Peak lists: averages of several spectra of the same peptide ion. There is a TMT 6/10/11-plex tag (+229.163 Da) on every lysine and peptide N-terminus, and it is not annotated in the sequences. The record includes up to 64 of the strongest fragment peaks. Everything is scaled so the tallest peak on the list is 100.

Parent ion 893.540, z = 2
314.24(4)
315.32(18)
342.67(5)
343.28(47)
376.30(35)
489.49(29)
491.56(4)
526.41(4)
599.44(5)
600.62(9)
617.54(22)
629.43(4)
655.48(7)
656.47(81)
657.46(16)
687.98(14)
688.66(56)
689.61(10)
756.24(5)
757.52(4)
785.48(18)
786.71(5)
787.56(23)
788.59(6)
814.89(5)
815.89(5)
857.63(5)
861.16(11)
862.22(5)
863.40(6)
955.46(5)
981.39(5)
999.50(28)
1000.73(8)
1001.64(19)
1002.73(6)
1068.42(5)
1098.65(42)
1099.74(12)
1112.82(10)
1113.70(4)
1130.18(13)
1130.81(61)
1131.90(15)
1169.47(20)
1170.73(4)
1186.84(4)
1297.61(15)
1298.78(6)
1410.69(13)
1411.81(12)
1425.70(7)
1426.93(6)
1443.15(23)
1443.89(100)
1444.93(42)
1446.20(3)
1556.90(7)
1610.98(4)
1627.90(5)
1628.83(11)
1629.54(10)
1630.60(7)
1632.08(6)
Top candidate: LPTDETLVAQIK
Est. probability: 99%
Modified residues: only the fixed ones
Elemental formula: C75[13C]8H142N16[15N]2O24
Calculated monoisotopic mass: 1785.0653 Da
Share of listed intensity explained: 78%
Bond coverage: 8 of 11
Order not fixed by the main ion series: P2-D4, T6-L7
Identified fragments:
376.30 y(1)
489.49 y(2)
617.54 y(3)
688.66 y(4)
787.56 y(5)
1001.64 y(7)
1130.81 y(8)
1443.89 y(11)
343.28 b(1)
656.47 b(4)
785.48 b(5)
999.50 b(7)
1098.65 b(8)
1169.47 b(9)
1297.61 b(10)
1410.69 b(11)
599.44 y(3)-H2O
1112.82 y(8)-H2O
1425.70 y(11)-H2O
981.39 b(7)-H2O
315.32 a(1)
757.52 a(5)
657.46 b(4) 13C
689.61 y(4) 13C
788.59 y(5) 13C
1002.73 y(7) 13C
1099.74 b(8) 13C
1131.90 y(8) 13C
1298.78 b(10) 13C
1411.81 b(11) 13C
1444.93 y(11) 13C

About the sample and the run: The analysed material came from Zea mays. Fragmentation type: CID. MS2 resolution: low (0.5 m/z tolerance).